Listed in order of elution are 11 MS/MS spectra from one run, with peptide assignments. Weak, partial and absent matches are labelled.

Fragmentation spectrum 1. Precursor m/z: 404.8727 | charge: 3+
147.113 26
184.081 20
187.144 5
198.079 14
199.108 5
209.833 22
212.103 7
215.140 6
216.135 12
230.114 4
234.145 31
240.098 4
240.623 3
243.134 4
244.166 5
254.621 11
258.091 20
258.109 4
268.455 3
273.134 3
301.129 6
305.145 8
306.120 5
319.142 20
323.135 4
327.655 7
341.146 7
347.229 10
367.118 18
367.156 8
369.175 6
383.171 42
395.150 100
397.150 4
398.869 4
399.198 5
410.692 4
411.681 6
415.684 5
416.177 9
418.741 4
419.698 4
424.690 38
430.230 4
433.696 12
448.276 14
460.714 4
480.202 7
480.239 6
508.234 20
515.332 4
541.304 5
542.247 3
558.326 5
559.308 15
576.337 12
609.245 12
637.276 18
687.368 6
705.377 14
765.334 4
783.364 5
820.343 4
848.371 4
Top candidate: unassigned

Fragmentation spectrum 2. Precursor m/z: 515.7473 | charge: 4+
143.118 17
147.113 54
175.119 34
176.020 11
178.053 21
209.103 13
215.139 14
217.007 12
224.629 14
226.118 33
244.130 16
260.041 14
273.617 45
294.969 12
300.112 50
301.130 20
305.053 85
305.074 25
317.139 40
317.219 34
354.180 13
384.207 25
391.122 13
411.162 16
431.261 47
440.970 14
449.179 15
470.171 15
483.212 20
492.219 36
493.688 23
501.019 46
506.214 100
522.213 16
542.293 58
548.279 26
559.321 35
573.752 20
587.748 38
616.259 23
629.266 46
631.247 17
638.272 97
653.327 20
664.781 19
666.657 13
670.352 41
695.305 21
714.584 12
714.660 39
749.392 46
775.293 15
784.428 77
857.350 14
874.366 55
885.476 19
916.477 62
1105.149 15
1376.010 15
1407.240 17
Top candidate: C[Carbamidomethyl]RPC[Carbamidomethyl]GSGVHYTPQQNGLK selected as M+1, 0.99
Ions assigned:
- b9^2+, 506.214
- b11^2+, 638.272
- y7, 784.428
- y5-NH3, 542.293
- b8, 874.366
- y1, 147.113
- b2-NH3, 300.112
- y4, 431.261
- b11-H2O^2+, 629.266
- y6-NH3, 670.352
- b2, 317.139
- b10^2+, 587.748
- y5, 559.321
- y3, 317.219
- int PQ, 226.118
- y7-NH3^2+, 384.207
- int HY, 301.130
- y8, 885.476
- b5, 631.247
- int SGV, 244.130
- b7, 775.293
- int PQQ, 354.180

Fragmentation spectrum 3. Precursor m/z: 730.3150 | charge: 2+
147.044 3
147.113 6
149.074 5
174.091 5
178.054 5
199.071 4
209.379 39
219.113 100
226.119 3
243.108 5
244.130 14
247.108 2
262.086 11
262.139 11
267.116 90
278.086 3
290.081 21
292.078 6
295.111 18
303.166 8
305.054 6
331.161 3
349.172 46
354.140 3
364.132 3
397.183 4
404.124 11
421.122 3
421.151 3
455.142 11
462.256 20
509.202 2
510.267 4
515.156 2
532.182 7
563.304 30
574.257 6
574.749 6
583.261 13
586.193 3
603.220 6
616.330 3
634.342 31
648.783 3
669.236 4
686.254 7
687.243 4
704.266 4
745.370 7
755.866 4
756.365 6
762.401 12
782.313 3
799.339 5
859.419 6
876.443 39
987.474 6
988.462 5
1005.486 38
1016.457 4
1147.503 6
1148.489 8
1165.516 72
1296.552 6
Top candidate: YMC[Carbamidomethyl]ENQATISS[Formyl]K, 0.90
Ions assigned:
- a2, 267.116
- y10, 1165.516
- y3, 349.172
- y8, 876.443
- y9, 1005.486
- y6, 634.342
- y5, 563.304
- int C[Carbamidomethyl]E, 290.081
- y4, 462.256
- b2, 295.111
- y2-H2O, 244.130
- y10^2+, 583.261
- y7, 762.401
- y2, 262.139
- int C[Carbamidomethyl]EN, 404.124
- int C[Carbamidomethyl]E-CO, 262.086
- b3, 455.142
- y10-NH3, 1148.489
- y7-NH3, 745.370
- int C[Carbamidomethyl]ENQ, 532.182
- int MC[Carbamidomethyl], 292.078
- y11, 1296.552
- y10-NH3^2+, 574.749
- y10-H2O^2+, 574.257
- y9-H2O, 987.474
- y10-H2O, 1147.503
- y8-NH3, 859.419
- y1, 147.113
- y9-NH3, 988.462
- int NQ, 243.108
- int MC[Carbamidomethyl]E, 421.122
- y11^2+, 648.783
- y3-H2O, 331.161
- y6-H2O, 616.330

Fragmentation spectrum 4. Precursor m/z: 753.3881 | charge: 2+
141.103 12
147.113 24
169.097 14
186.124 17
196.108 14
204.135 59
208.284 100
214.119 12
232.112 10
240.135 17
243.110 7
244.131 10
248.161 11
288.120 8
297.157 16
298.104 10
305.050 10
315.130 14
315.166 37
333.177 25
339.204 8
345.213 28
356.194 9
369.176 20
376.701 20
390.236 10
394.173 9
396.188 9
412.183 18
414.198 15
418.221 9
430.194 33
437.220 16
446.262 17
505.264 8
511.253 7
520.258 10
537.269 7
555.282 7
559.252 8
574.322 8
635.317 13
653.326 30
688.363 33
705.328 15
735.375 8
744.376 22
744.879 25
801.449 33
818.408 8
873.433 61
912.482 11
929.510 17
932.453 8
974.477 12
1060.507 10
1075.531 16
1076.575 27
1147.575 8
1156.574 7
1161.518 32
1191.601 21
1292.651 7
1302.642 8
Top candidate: [Formyl]-KGTDFQLNQLEGK, 0.90
Ions assigned:
- y2, 204.135
- b3, 315.166
- y7, 801.449
- b4, 430.194
- y6, 688.363
- y9, 1076.575
- precursor-NH3^2+, 744.879
- y3, 333.177
- y1, 147.113
- precursor-H2O^2+, 744.376
- y10, 1191.601
- b4-H2O, 412.183
- y8, 929.510
- a2, 186.124
- y4, 446.262
- b3-H2O, 297.157
- b6, 705.328
- b2-H2O, 196.108
- b2, 214.119
- y8-NH3, 912.482
- b9, 1060.507
- int QLN, 356.194
- b5-H2O, 559.252
- y5, 574.322
- b7, 818.408
- b11, 1302.642
- b8, 932.453
- int NQ, 243.110
- y11, 1292.651
- b10-NH3, 1156.574

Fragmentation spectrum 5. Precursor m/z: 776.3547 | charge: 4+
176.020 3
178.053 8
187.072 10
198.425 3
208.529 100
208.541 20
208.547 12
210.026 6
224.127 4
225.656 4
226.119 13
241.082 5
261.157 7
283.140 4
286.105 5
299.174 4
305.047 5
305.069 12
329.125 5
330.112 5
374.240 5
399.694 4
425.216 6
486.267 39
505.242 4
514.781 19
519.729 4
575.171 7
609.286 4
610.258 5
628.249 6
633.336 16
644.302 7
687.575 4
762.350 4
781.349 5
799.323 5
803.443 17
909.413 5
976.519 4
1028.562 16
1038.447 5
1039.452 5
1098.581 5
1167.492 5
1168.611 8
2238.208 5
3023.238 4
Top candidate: GELEHSQQEEDGEEAM[Oxidation]VGTPQGLFPQGGK selected as M+2, 0.90
Ions assigned:
- y5, 486.267
- y10^2+, 514.781
- y8, 803.443
- y10, 1028.562
- y6, 633.336
- b2, 187.072
- y12-H2O, 1168.611
- y3, 261.157
- b8, 909.413
- b10, 1167.492
- b9 isotope, 1039.452
- b9, 1038.447
- b14^2+, 799.323
- b7, 781.349
- b9^2+, 519.729
- int PQG, 283.140
- int QGL, 299.174

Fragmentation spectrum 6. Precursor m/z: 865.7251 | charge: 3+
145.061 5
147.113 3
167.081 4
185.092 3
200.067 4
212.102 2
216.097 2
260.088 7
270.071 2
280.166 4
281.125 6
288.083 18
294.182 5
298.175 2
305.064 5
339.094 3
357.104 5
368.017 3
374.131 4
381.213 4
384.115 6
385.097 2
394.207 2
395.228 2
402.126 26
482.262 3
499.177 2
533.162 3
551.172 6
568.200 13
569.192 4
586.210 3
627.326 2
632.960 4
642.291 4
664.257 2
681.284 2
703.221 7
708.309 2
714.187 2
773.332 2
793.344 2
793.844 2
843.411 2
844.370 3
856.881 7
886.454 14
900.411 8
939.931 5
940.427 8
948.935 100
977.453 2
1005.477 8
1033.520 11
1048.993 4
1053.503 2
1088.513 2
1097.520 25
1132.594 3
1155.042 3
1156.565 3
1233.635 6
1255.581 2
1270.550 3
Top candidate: [Carbamidomethyl]-DDNPSLPPFERPEAEAMC[Carbamidomethyl]TSFK, 0.60 / DD[Carbamidomethyl]NPSLPPFERPEAEAMC[Carbamidomethyl]TSFK, 0.05 / D[Carbamidomethyl]DNPSLPPFERPEAEAMC[Carbamidomethyl]TSFK, 0.05 / none of these, 0.30
Ions assigned, taking the likeliest candidate:
- y16^2+, 948.935
- b3, 402.126
- y19^2+, 1097.520
- b2, 288.083
- b5-H2O, 568.200
- y16-NH3^2+, 940.427
- y17^2+, 1005.477
- y15^2+, 900.411
- a2, 260.088
- b3-H2O, 384.115
- a1, 145.061
- y2, 294.182
- y16-H2O^2+, 939.931
- y18^2+, 1048.993
- a3, 374.131
- int PS-H2O, 167.081
- int PSL-H2O, 280.166
- y5, 642.291
- y3, 381.213
- y4, 482.262
- y1, 147.113
- y7, 844.370
- int PS, 185.092
- y11, 1270.550
- b5, 586.210
- b6-H2O, 681.284
- int PSLP, 395.228
- b3-NH3, 385.097
- b4, 499.177
- int NP, 212.102
- int PPFER, 627.326
- y6, 773.332
- b2-H2O, 270.071
- y19-H2O^2+, 1088.513
- int PSL, 298.175

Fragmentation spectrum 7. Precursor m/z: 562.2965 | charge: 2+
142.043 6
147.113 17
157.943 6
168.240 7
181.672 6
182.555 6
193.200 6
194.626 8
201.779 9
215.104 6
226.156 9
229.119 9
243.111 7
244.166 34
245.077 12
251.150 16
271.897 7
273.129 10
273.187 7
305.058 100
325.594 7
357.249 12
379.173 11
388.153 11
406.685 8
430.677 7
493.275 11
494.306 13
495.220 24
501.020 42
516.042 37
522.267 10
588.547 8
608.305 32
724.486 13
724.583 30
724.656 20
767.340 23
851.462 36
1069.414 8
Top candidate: [Formyl]-MIDELHLPK, 0.75 / none of these, 0.25
Ions assigned:
- y7, 851.462
- y2, 244.166
- int DELH, 495.220
- b6, 767.340
- y1, 147.113
- y4, 494.306
- y3, 357.249
- int ELHL, 493.275
- b3, 388.153
- b2, 273.129
- y2-H2O, 226.156

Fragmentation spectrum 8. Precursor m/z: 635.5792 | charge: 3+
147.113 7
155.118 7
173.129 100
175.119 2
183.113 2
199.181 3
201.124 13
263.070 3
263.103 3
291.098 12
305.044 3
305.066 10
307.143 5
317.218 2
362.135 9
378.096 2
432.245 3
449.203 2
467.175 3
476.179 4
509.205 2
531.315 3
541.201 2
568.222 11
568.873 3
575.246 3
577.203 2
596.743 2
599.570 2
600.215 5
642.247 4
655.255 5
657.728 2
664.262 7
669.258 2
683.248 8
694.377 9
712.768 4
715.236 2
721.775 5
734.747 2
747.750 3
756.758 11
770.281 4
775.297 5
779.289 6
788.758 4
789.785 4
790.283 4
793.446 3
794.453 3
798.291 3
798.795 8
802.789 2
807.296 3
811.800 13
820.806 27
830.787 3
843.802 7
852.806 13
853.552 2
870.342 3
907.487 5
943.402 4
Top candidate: TVM[Oxidation]DDFAQFLDTC[Carbamidomethyl]C[Carbamidomethyl]K and a calcium ion in place of two protons (+37.947 Da), position not fixed by the fragments, 0.90
Ions assigned:
- a2, 173.129
- y13-CH4SO^2+, 820.806
- b2, 201.124
- y13^2+, 852.806
- y4, 568.222
- y5, 683.248
- y1, 147.113
- y13-H2O^2+, 843.802
- y12^2+, 779.289
- y2, 307.143
- y11^2+, 721.775
- y12-H2O^2+, 770.281
- y7, 943.402
- y11-H2O^2+, 712.768
- int M[Oxidation]D, 263.070
- y3, 467.175
- y13^3+, 568.873
- b2-H2O, 183.113

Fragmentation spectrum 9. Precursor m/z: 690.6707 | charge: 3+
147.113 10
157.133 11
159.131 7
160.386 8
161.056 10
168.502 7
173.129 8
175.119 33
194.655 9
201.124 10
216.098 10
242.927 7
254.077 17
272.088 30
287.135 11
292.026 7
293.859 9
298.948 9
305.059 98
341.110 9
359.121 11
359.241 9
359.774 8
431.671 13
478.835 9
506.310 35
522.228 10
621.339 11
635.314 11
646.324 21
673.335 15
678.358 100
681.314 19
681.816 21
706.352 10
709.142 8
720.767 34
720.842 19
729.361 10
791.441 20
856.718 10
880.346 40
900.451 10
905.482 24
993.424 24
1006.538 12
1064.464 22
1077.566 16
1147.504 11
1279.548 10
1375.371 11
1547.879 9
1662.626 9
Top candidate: [Formyl]-DQSPASHEIATNLGDFALR, 0.45 / [Formyl]-DQSPASHEIATNLGDFAIR, 0.45 / none of these, 0.10
Ions assigned, taking the likeliest candidate:
- y6, 678.358
- b8, 880.346
- y4, 506.310
- y1, 175.119
- b2, 272.088
- b9, 993.424
- y8, 905.482
- b10, 1064.464
- y7, 791.441
- b2-H2O, 254.077
- y10, 1077.566
- b8-H2O^2+, 431.671
- y9, 1006.538
- b3, 359.121
- y5, 621.339
- int ATN, 287.135
- b11-H2O, 1147.504
- int PASHEI, 635.314
- int QS, 216.098
- int PASHE, 522.228
- b12, 1279.548
- y3, 359.241
- b3-H2O, 341.110

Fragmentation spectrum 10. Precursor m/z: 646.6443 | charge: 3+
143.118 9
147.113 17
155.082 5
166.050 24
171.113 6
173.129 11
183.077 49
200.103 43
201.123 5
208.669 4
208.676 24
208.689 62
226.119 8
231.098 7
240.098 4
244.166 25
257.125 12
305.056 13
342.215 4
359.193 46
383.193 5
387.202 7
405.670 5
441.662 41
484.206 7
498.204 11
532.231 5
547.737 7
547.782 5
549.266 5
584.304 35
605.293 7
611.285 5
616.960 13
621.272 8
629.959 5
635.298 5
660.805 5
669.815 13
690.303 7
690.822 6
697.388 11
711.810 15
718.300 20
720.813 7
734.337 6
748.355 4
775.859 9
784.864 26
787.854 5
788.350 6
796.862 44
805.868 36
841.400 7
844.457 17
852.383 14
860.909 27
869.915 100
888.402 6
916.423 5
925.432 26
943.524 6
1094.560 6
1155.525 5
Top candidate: unassigned

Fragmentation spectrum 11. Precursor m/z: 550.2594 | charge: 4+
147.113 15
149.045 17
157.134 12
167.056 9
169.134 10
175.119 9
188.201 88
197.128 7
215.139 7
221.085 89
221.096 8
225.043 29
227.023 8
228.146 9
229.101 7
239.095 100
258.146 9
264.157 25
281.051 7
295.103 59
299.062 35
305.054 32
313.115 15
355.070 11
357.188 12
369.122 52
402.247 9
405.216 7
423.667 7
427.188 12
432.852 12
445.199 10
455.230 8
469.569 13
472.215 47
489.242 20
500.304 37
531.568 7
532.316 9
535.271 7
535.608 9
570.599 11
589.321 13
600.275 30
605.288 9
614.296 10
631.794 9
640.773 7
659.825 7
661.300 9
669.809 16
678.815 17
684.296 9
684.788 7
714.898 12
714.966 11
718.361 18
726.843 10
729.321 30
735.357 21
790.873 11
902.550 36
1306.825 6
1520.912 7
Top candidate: RAEDQELESLSAIEAELEK with a calcium ion in place of two protons (+37.947 Da) (unlocalised), 0.90
Ions assigned:
- b4, 472.215
- b6, 729.321
- b5, 600.275
- y13^2+, 735.357
- y6, 718.361
- y12^2+, 678.815
- y12-H2O^2+, 669.809
- y1, 147.113
- y5, 589.321
- b3, 357.188
- y14-H2O^2+, 790.873
- y13-NH3^2+, 726.843
- b2, 228.146
- b12^2+, 684.296
- y2-H2O, 258.146

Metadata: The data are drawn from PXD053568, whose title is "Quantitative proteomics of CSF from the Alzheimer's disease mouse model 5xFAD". Sample species: Mus musculus. The sample: material: cerebrospinal fluid. enzyme=trypsin. Instrument: Q Exactive HF, HCD.